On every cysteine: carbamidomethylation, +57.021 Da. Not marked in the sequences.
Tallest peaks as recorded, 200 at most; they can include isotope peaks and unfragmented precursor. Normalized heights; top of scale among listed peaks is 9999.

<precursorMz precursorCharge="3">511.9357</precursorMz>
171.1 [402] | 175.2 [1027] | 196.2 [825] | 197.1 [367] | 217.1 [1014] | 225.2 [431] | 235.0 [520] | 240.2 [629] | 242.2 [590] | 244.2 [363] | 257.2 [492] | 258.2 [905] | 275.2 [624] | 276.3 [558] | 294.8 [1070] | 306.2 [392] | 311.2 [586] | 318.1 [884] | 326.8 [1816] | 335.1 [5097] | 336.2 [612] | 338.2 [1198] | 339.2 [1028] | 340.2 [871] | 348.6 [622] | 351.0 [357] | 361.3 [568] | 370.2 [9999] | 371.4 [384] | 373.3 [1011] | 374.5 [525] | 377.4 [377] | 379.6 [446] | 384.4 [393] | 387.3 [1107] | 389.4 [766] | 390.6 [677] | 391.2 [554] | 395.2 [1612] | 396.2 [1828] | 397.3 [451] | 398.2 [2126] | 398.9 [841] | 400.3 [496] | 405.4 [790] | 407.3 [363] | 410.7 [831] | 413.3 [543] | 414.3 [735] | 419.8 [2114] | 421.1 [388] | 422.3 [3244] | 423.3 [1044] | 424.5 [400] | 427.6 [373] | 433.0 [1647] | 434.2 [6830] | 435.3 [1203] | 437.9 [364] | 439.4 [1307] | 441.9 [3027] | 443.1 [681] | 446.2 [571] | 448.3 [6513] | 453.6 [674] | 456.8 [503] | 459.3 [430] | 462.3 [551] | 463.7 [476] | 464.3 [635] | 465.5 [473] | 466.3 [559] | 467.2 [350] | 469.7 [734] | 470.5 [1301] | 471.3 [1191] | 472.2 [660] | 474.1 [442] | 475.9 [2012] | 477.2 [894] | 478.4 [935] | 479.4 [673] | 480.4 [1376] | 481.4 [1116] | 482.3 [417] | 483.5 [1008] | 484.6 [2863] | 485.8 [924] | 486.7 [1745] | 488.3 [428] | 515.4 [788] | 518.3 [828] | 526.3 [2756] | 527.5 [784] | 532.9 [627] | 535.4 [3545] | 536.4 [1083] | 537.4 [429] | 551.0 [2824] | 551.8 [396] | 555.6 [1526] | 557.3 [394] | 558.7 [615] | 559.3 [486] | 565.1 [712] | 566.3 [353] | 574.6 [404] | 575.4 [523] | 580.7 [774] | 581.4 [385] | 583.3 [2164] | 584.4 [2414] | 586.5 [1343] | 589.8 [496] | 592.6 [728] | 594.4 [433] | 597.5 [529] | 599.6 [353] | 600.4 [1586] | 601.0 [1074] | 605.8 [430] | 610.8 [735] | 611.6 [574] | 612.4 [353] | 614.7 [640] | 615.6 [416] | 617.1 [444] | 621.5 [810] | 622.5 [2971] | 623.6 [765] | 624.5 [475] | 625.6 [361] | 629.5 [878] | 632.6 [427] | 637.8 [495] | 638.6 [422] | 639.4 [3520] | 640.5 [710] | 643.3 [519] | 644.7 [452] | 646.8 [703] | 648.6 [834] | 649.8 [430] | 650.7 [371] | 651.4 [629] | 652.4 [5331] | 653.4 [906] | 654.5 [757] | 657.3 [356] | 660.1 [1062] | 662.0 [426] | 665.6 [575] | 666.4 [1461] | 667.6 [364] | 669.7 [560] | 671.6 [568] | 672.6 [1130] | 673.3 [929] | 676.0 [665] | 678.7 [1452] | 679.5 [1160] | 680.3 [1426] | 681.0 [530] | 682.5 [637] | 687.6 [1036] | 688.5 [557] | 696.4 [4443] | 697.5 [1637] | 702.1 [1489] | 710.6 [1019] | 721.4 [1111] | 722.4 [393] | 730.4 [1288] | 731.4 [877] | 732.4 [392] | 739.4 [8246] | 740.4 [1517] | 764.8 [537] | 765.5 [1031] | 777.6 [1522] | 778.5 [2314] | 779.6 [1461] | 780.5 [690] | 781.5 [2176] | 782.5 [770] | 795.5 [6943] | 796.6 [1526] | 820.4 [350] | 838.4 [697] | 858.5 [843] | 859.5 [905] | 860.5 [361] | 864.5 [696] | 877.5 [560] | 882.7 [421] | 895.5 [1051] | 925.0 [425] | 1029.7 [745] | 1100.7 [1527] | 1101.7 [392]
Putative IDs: {"IGANGILGVSM(+15.99)AVCR": "99%"}
PTMs: oxidation on M11
Molecular formula: C63H112N20O20S2
Monoisotopic mass: 1532.7803 Da
Precursor error: +3.2 ppm
Matched intensity: 42%
Backbone bonds with an ion: 12 of 14
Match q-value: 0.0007
Protein match: phosphopyruvate hydratase (eno02, Q9LEK7)
Explained peaks:
  175.2 y1+
  335.1 y2+
  434.2 y3+
  652.4 y5+
  326.8 y5++
  739.4 y6+
  370.2 y6++
  838.4 y7+
  419.8 y7++
  448.3 y8++
  171.1 b2+
  242.2 b3+
  413.3 b5+
  526.3 b6+
  639.4 b7+
  696.4 b8+
  795.5 b9+
  398.2 b9++
  441.9 b10++
  1029.7 b11+
  1100.7 b12+
  551.0 b12++
  600.4 b13++
  680.3 b14++
  318.1 y2-NH3+
  721.4 y6-H2O+
  338.2 b4-H2O+
  395.2 b5-H2O+
  396.2 b5-NH3+
  397.3 b5-NH3+ isotope
  435.3 y3+ isotope
  527.5 b6+ isotope
  640.5 b7+ isotope
  653.4 y5+ isotope
  697.5 b8+ isotope
  722.4 y6-H2O+ isotope
  740.4 y6+ isotope
  796.6 b9+ isotope
  1101.7 b12+ isotope

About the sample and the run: The sample derives from Euglena gracilis. Experimental condition: strain: Z1; medium: Hutner's medium; material: flagellar fraction. The enzyme used for digestion was trypsin. Precursors were fragmented using CID; instrument: LTQ Orbitrap Velos. Fragments were measured at unit resolution, so match them within 0.5 m/z.